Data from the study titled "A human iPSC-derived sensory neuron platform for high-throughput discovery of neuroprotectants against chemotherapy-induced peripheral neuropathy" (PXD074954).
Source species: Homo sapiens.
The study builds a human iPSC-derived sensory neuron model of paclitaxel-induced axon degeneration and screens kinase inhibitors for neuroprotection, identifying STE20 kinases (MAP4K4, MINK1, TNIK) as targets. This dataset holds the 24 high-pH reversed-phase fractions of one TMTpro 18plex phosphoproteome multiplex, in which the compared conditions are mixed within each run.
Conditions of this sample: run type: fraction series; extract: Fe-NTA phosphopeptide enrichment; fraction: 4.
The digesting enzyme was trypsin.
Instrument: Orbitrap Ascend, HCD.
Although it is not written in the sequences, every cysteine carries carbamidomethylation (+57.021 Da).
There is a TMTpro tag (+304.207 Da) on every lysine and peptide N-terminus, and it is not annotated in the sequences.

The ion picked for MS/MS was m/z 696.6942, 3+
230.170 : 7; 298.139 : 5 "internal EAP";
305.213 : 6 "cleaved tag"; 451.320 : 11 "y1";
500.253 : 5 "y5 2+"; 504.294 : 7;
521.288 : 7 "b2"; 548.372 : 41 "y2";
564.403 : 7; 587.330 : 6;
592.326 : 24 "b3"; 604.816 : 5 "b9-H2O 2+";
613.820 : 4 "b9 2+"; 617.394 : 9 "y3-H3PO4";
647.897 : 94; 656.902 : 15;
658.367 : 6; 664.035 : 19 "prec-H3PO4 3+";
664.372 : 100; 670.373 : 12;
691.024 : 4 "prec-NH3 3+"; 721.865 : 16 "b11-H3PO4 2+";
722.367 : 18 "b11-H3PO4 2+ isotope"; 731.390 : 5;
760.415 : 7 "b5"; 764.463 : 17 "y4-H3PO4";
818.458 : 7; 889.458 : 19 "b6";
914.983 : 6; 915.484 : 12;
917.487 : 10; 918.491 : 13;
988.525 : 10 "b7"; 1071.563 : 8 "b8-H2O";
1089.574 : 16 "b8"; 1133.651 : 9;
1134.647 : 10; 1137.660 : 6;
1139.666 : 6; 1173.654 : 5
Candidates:
* SEAPAEVTHFS[+79.9663]PK [very strong]
Chemical formula: C78[13C]14H145N18[15N]4O30P
Precursor mass error: +1.1 ppm
Share of listed intensity explained: 42%
Bond coverage: 9 of 12
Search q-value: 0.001
Source protein: Tetratricopeptide repeat protein 33 (TTC33, Q6PID6)
Residues: 187-199
Taxon: Homo sapiens
Order not fixed by the main ion series: S1-E2, P4-A5, F10-S11